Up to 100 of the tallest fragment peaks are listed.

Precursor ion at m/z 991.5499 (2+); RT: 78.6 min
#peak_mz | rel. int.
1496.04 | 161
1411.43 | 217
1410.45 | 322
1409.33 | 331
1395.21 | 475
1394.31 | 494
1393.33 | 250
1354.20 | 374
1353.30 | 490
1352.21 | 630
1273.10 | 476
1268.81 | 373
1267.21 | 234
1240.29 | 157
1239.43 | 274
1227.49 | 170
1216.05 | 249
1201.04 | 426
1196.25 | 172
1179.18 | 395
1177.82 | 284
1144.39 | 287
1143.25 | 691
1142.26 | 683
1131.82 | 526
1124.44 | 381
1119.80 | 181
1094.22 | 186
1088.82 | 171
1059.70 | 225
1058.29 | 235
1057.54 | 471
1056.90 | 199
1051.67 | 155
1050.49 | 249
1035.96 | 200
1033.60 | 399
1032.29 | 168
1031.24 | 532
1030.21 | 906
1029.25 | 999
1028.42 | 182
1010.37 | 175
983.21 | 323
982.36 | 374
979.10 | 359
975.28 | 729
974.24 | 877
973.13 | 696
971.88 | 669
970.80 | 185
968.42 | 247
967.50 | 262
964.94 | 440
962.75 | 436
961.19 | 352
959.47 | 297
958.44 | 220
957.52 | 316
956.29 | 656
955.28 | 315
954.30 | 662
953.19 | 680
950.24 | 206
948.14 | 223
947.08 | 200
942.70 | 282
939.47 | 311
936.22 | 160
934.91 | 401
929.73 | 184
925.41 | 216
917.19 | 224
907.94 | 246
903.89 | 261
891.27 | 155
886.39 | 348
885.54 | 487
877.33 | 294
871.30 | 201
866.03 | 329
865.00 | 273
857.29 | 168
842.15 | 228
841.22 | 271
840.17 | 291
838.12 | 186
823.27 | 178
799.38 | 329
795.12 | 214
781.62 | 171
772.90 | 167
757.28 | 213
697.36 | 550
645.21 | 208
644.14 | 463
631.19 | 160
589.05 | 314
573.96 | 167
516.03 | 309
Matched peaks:
516.03: y4
644.14: y6 +GA
757.28: y7 +L
871.30: y8 +N
1029.25: y10 +GT
1142.26: y11 +L
1409.33: y14 +GPI
799.38: y16++ +TS
885.54: y18++ +GD
840.17: b9
953.19: b10 +L
1010.37: b11 +G
982.36: prec-H2O++
645.21: y6 iso1
1410.45: y14 iso1
Peptide: VIGDTSGPILGTNLGALLDR
Confidence: very high
Modified residues: none; Chemical formula: C86H148N24O29; Theoretical neutral mass: 1981.0844 Da; Residues whose order the peaks leave open: V1-I2, G3-D4, T5-S6, G7-I9, G15-A16, L17-R20

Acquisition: Enzymatic digestion was performed using trypsin. Acquired with CID fragmentation. Fragment tolerance: 0.5 m/z.